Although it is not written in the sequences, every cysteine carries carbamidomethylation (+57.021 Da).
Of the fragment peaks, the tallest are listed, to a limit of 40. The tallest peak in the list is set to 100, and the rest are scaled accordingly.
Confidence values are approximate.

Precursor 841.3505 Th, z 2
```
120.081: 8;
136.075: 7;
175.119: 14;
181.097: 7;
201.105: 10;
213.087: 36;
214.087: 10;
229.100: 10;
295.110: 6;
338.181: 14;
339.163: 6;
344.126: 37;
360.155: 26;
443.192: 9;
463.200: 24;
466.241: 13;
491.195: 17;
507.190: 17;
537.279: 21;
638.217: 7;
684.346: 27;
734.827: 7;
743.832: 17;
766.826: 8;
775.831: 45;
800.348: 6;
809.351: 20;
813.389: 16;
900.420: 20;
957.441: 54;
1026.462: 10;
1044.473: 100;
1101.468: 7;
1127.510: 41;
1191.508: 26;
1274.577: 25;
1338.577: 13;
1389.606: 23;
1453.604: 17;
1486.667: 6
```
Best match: MPDFM[+15.9949]SGSEFAQYR
Reliability: 99%
Close rivals: n/a
Formula: C73H104N18O24S2
Precursor error: -2.8 ppm
Share of listed intensity explained: 93%
Bonds covered: 13 of 13
Protein match: Outer membrane protein (PBR_0732, D8DT53)
Location: 255-268
Organism: Segatella baroniae
Order not fixed by the main ion series: none
Peaks accounted for:
| m/z | ion |
|---|---|
| 1044.473 | y9 |
| 957.441 | y8 |
| 775.831 | y13++ |
| 1127.510 | y10-CH4SO |
| 344.126 | b3 |
| 213.087 | internal PD |
| 684.346 | y5 |
| 360.155 | internal PDF |
| 1191.508 | y10 |
| 1274.577 | y11-CH4SO |
| 463.200 | a4 |
| 1389.606 | y12-CH4SO |
| 537.279 | y4 |
| 900.420 | y7 |
| 809.351 | precursor-CH4SO++ |
| 507.190 | internal PDFM[+15.9949] |
| 743.832 | y13-CH4SO++ |
| 491.195 | b4 |
| 1453.604 | y12 |
| 813.389 | y6 |
| 338.181 | y2 |
| 175.119 | y1 |
| 1338.577 | y11 |
| 466.241 | y3 |
| 201.105 | a2 |
| 1026.462 | y9-H2O |
| 229.100 | b2 |
| 766.826 | y13-H2O++ |
| 120.081 | Imm-F |
| 136.075 | Imm-Y |
| 1486.667 | y13-CH4SO |
| 295.110 | internal FM[+15.9949] |

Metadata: Origin (species): Segatella baroniae B14. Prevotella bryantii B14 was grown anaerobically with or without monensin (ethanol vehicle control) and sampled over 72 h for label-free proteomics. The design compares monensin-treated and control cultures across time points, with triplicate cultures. Sample details: strain: B14; material: cells; medium: M2-B. Enzyme: trypsin. Instrument and fragmentation method: Q Exactive HF, HCD.